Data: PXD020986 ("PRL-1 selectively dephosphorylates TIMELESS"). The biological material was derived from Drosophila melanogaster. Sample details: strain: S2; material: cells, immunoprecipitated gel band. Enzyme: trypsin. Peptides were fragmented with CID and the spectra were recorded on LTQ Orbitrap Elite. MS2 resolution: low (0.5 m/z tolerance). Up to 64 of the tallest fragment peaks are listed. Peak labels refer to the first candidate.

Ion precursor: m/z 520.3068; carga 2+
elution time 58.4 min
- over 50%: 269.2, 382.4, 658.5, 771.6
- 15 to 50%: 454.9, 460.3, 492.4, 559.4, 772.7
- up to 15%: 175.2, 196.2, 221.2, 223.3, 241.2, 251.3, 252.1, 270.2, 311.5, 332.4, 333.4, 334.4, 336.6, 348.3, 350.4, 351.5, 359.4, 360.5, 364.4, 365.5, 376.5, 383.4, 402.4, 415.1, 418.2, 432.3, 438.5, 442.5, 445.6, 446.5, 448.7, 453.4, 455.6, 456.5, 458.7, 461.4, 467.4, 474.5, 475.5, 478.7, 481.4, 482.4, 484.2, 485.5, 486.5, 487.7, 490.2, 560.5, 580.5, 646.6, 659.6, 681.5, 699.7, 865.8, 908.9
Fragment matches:
| m/z | ion |
|---|---|
| 175.2 | y1 |
| 359.4 | y3 |
| 460.3 | y4 |
| 559.4 | y5 |
| 658.5 | y6 |
| 771.6 | y7 |
| 454.9 | y8++ |
| 269.2 | b2 |
| 382.4 | b3 |
| 481.4 | b4 |
| 580.5 | b5 |
| 681.5 | b6 |
| 442.5 | y4-H2O |
| 251.3 | b2-H2O |
| 252.1 | b2-NH3 |
| 364.4 | b3-H2O |
| 241.2 | a2 |
| 453.4 | a4 |
| 383.4 | b3 iso1 |
| 461.4 | y4 iso1 |
| 482.4 | b4 iso1 |
| 560.5 | y5 iso1 |
| 659.6 | y6 iso1 |
| 772.7 | y7 iso1 |
First choice: MHLVVTAIR, 99%
Formula: C46H82N14O11S; Calculated monoisotopic mass: 1038.6008 Da; Share of listed intensity explained: 76%; Cleavages seen: 7 of 8; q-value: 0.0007; Measured neutral mass: 1038.599 Da; Order not fixed by the main ion series: A7-I8